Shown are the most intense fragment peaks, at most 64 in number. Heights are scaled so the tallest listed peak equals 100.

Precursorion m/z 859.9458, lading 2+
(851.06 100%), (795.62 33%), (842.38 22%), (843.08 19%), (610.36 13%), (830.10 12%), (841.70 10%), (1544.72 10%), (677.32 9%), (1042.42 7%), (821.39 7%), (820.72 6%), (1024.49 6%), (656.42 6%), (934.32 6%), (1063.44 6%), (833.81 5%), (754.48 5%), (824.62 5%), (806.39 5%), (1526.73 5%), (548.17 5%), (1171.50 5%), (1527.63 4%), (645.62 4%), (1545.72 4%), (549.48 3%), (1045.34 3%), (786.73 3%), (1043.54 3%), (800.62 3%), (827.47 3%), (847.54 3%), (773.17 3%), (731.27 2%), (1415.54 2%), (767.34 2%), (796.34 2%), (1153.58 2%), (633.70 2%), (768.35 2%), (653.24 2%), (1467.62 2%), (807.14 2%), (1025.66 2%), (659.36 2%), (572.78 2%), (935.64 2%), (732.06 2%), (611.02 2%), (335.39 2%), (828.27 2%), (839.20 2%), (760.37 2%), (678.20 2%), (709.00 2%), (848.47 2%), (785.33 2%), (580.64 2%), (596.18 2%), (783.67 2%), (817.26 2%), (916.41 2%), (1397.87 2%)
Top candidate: EKIEREKEELMER
Est. probability: 99%
Not ruled out: n/a
Formula: C71H123N21O26S
Precursor mass error: +5.9 ppm
Matched intensity: 60%
Bonds covered: 10 of 12
Source protein: Moesin (MSN, P26038)
Position in protein: 338-350
Precursor neutral mass: 1717.877 Da
Interpreted peaks: precursor-H2O++ (851.06); y12++ (795.62); y9++ (610.36); b12 (1544.72); y5 (677.32); b8 (1042.42); b8-H2O (1024.49); b5 (656.42); y7 (934.32); y8 (1063.44); y6 (806.39); b12-H2O (1526.73); y4 (548.17); b9 (1171.50); b12 isotope (1545.72); y8-H2O (1045.34); b8 isotope (1043.54); y11++ (731.27); b11 (1415.54); b6-H2O (767.34); b9-H2O (1153.58); b8-H2O isotope (1025.66); y5 isotope (678.20); b6 (785.33)

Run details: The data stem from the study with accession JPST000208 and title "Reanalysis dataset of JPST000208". The biological source of the sample is Homo sapiens. Recorded for this sample: material: cultured cells; health: colorectal cancer; mixed cell lines: SW480 (non-metastatic) and SW620 (metastatic). The protease used was trypsin. The measurements were made on LTQ Orbitrap Velos. Fragments were measured at unit resolution, so match them within 0.5 m/z.